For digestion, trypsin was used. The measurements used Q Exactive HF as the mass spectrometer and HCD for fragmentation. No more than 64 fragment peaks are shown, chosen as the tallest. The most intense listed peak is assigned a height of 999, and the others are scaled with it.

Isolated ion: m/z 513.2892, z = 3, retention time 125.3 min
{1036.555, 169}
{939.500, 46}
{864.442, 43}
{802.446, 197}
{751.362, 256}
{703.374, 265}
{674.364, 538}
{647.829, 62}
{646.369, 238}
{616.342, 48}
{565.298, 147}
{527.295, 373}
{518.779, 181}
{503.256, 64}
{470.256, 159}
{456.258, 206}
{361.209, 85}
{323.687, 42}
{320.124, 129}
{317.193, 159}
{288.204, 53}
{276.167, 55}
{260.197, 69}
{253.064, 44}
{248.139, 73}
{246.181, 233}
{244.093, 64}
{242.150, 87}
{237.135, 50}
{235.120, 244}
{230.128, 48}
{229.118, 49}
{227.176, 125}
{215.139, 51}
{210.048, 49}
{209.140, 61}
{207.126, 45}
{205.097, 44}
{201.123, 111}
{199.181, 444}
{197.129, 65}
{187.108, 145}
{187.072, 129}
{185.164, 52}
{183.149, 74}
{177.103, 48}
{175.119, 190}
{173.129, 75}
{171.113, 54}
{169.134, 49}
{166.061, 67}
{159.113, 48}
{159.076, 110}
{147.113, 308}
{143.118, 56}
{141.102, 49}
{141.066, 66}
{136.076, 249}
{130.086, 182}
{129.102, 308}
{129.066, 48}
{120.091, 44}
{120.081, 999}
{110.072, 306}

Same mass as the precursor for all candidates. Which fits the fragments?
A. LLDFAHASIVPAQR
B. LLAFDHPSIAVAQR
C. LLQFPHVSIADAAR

It's C: LLQFPHVSIADAAR. Looking at matched b and y ions, we get 2 for A, 2 for B and 11 for C.

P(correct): 99%
Fragment assignments:
110.072  H immonium
120.081  F immonium
175.119  y1
199.181  a2
227.176  b2
317.193  y3
470.256  y9++
503.256  y5
518.779  y10++
616.342  y6
647.829  y12-NH3++
703.374  y7
802.446  y8
939.500  y9
1036.555  y10
Looks chimeric with: ARIDAFLGEGFDVK, charge 3, m/z 513.27; its peaks: y1 147.113, y2 246.181, y3 361.209, b4 456.258, b5 527.295, y5 565.298, b6 674.364, y7 751.362, y8 864.442